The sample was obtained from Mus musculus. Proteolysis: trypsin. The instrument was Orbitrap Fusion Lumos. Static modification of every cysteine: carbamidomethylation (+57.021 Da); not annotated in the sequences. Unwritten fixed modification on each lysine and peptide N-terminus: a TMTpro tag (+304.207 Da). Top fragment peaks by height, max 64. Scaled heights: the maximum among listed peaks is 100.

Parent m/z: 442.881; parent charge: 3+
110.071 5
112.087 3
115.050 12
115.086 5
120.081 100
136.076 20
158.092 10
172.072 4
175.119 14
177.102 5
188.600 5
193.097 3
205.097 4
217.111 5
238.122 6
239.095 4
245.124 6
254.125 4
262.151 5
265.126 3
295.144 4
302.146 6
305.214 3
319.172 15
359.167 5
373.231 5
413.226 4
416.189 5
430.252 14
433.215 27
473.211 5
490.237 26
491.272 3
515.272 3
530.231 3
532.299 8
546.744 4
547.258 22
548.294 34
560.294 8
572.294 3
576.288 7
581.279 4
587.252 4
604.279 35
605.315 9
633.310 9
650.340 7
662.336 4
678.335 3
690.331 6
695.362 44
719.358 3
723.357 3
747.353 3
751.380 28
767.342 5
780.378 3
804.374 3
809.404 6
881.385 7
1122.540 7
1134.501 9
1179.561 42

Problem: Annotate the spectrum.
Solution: 112.087 [immonium R-NH3]; 158.092 [y1-NH3]; 172.072 [int. GGG]; 175.119 [y1]; 188.600 [y4^2+]; 217.111 [y5^2+]; 245.124 [y2-NH3]; 262.151 [y2]; 265.126 [y7-H2O^2+]; 302.146 [y3-NH3]; 305.214 [intact tag]; 319.172 [y3]; 359.167 [y4-NH3]; 416.189 [y5-NH3]; 433.215 [y5]; 473.211 [y6-NH3]; 490.237 [y6]; 530.231 [y7-NH3]; 547.258 [y7]; 587.252 [y8-NH3]; 604.279 [y8]; 1134.501 [b12-H2O]

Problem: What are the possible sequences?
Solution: GGGSCGGGGGGSR 0.90

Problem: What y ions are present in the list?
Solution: y1, y2, y3, y4, y5, y6, y7 and y8.

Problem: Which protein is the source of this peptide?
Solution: Putative ATP-dependent RNA helicase DHX57 (Dhx57, Q6P5D3), residues 40 to 52.

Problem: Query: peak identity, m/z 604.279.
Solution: m/z 604.279 is y8: the last 8 residues (GGGGGGSR), charge 1+.

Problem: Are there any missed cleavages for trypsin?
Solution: Zero.